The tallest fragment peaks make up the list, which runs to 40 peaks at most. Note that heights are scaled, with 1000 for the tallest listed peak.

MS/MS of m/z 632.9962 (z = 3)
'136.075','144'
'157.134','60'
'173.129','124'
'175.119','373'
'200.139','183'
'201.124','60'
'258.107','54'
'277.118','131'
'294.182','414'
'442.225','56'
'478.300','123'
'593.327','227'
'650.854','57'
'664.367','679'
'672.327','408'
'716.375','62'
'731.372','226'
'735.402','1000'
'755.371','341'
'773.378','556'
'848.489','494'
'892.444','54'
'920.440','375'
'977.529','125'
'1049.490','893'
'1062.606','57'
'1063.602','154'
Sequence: LRDTGETFELAADAIFK - 99%
Modifications: none; Chemical formula: C85H133N21O28; Precursor mass error: +2.0 ppm; Protein: dihydrouracil dehydrogenase (NAD(+)) (pydX, Q88FQ1)
What each peak is: 735.402 -> y7; 1049.490 -> b9; 664.367 -> y6; 773.378 -> b7; 848.489 -> y8; 294.182 -> y2; 672.327 -> b6; 920.440 -> b8; 755.371 -> b7-H2O; 593.327 -> y5; 277.118 -> int FE; 977.529 -> y9; 478.300 -> y4; 892.444 -> y16++; 258.107 -> int AAD

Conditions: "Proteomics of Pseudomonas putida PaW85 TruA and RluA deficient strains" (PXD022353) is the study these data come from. The sample comes from Pseudomonas putida KT2440. Experimental condition: strain: PaW85 (KT2440 isogenic); material: whole cells; genotype: truA deletion; medium: M9 glucose + casamino acids; time: mid-log phase. Enzyme: trypsin. What were the spectra measured on? LTQ Orbitrap XL.